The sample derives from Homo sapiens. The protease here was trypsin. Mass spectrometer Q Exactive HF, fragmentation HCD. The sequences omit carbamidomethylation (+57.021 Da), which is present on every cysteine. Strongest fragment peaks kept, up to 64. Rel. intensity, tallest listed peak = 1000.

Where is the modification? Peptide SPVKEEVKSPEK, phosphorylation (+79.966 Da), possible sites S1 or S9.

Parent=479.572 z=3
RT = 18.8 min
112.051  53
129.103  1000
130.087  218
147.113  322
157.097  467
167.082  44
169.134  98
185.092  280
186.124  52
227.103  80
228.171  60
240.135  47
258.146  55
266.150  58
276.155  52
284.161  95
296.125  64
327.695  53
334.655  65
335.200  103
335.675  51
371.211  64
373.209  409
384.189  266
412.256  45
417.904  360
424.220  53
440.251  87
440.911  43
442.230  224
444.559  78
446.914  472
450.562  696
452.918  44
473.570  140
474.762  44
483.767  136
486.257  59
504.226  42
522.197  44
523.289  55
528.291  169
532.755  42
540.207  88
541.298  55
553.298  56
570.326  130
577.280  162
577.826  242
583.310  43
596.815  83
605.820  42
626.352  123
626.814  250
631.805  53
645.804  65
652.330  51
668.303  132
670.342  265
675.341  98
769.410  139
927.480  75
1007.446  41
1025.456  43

Ion evidence (b2 at 185.092, y6(2+) at 384.189 and b6 at 670.342) fits S9, not S1. S9 is the site: SPVKEEVKS(ph)PEK.

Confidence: 99%
Fragment annotation: y1-18 (129.103) | y11(3+) (450.562) | precursor-98(3+) (446.914) | a2 (157.097) | y3 (373.209) | y1 (147.113) | b2 (185.092) | y6(2+) (384.189) | b6 (670.342) | y10(2+) (626.814) | y10-98(2+) (577.826) | y4-98 (442.230) | y1-17 (130.087) | y9-98(2+) (528.291) | y9(2+) (577.280) | precursor-18(3+) (473.570) | b7 (769.410) | b9-98(2+) (483.767) | y5 (668.303) | y5-98 (570.326) | y11-98(2+) (626.352) | y6-98(2+) (335.200) | y11(2+) (675.341) | b3 (284.161) | y4 (540.207) | b8-18(2+) (440.251) | b11-98(2+) (596.815) | internal-PE (227.103) | y8-98 (927.480) | y5(2+) (334.655) | b11(2+) (645.804) | internal-VK (228.171) | internal-VKEE (486.257) | b3-18 (266.150) | b5-18 (523.289) | b5 (541.298) | y2-18 (258.146) | y2 (276.155) | b6(2+) (335.675) | b6-18 (652.330) | b4 (412.256) | b2-18 (167.082) | y4-18 (522.197) | y8 (1025.456) | internal-PVKEE (583.310) | y8-18(2+) (504.226) | b9(2+) (532.755) | y8-18 (1007.446)